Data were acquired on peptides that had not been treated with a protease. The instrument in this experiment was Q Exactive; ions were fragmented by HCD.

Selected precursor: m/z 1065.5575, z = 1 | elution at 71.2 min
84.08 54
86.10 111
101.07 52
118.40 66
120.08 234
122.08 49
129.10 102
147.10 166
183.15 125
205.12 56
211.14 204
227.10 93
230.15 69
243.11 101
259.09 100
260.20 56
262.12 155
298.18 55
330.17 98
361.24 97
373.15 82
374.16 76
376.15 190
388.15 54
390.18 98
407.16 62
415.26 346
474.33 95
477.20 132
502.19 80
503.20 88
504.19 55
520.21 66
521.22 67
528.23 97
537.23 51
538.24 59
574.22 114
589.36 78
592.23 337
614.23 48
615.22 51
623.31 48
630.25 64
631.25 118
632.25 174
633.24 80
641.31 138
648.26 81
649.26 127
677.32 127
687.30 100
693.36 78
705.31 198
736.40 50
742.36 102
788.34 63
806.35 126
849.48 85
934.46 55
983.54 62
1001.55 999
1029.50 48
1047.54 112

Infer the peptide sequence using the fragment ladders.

The 1+ precursor at m/z 1065.5575 corresponds to a neutral mass of 1064.550 Da.

y ladder, read from the C-terminal end, beginning with water plus a proton (19.018):
y2 260.20: +241.18 = a gap that may be K + L/I (this step gives no order)
y3 361.24: +101.04 = T
y4 474.33: +113.09 = L/I
y5 589.36: +115.03 = D
y6 736.40: +147.04 = M(+15.99)
y7 849.48: +113.08 = L/I
The whole peptide (MH+) lies 216.08 above the last y ion, matching a gap that may be C + L/I, or D + T, or E + S (this step gives no order)

Starting from a proton (1.007), the b series reads from the N-terminus:
b 330.17: +329.16 = a gap, not read here
b 477.20: +147.03 = M(+15.99)
b 592.23: +115.03 = D
b 705.31: +113.08 = L/I
b 806.35: +101.04 = T
b 934.46: +128.11 = K
Step from the last b ion to MH+ less water: 113.09 = L/I

Combined: (216.08 Da)LM(ox)DLTKL. These steps give only the mass of each gap. Leu and Ile weigh the same, so both are written L.

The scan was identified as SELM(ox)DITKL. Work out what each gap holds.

216.08 Da is SE, whose residues add up to 216.075.
Whole peptide: calculated 1064.542 Da, measured 1064.550.

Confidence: 90%
Assignments: 260.20 -> y2+ | 361.24 -> y3+ | 474.33 -> y4+ | 589.36 -> y5+ | 736.40 -> y6+ | 849.48 -> y7+ | 330.17 -> b3+ | 477.20 -> b4+ | 592.23 -> b5+ | 705.31 -> b6+ | 806.35 -> b7+ | 934.46 -> b8+ | 528.23 -> b5-CH4SO+ | 574.22 -> b5-H2O+ | 641.31 -> b6-CH4SO+ | 687.30 -> b6-H2O+ | 742.36 -> b7-CH4SO+ | 788.34 -> b7-H2O+ | 677.32 -> a6+ | 1001.55 -> precursor-CH4SO+ | 1047.54 -> precursor-H2O+ | 376.15 -> internal LM(ox)D | 84.08 -> imm. K-NH3 | 86.10 -> imm. L/I